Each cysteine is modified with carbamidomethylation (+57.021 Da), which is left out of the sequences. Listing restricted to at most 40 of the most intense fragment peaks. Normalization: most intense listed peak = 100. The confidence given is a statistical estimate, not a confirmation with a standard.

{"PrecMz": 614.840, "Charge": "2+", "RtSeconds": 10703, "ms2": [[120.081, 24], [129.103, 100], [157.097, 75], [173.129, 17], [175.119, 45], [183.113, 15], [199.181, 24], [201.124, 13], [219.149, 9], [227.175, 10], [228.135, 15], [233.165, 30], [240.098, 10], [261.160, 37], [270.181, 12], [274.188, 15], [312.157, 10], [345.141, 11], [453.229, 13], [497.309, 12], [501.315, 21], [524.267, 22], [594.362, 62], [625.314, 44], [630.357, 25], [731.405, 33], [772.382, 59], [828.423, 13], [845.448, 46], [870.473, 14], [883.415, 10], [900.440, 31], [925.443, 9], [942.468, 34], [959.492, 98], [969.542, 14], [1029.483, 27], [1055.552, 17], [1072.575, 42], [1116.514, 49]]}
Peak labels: 175.12 y1 +R, 274.19 y2 +V, 501.32 y4 +NL, 630.36 y5 +E, 731.41 y6 +T, 845.45 y7 +N, 959.49 y8 +N, 1072.58 y9 +I, 157.10 b1 +[Carbamyl]-I, 270.18 b2 +I, 828.42 y7-NH3, 942.47 y8-NH3, 1055.55 y9-NH3, 129.10 a1, 228.14 IN internal, 345.14 NTE internal
Candidates, best first:
1) [Carbamyl]-IINNTENLVR (0.99)
PTMs: carbamylation on the N-terminus
Chemical formula: C51H89N17O18
Intensity explained: 52%
Observed mass: 1227.665 Da

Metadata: The sample was obtained from Homo sapiens. Sample details: strain: HEK293T; material: cells; method: Q Exactive, data-dependent MS/MS. Enzymatic digestion was performed using trypsin. Peptide fragmentation: HCD.